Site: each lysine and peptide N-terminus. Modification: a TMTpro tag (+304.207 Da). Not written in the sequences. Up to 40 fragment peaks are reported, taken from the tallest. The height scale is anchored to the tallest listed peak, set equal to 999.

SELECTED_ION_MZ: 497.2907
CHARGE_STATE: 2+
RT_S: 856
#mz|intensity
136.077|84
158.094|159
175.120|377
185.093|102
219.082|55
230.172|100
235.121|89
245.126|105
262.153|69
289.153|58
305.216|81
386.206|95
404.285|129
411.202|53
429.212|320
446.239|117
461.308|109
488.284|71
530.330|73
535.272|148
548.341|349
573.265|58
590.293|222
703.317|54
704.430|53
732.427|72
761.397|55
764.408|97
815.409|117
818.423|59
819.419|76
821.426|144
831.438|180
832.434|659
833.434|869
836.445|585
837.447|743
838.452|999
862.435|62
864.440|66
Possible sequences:
#1 VGSPSSR (confident)
Modified residues: only the fixed ones; Elemental formula: C35[13C]7H73N11[15N]2O14; Monoisotopic mass: 992.5575 Da; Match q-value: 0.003; Source protein: Acylphosphatase-2 (Acyp2, P56375); Precursor neutral mass: 992.567 Da; Stretches of unproven order: P4-S5
Ion assignments: y1 (175.120); y2 (262.153); y4 (446.239); y6 (590.293); b1 (404.285); b2 (461.308); b3 (548.341); b5 (732.427); y1-NH3 (158.094); y2-NH3 (245.126); y4-NH3 (429.212); y6-NH3 (573.265); b3-H2O (530.330); a5 (704.430); precursor-H2O^2 (488.284); tag ion (305.216)

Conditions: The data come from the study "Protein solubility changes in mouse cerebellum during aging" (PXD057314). The material is from Mus musculus. The sample: run type: fraction series; material: cerebellum; fraction: 54. Digestion protease: trypsin. Peptides were fragmented with HCD and the spectra were recorded on Orbitrap Exploris 480.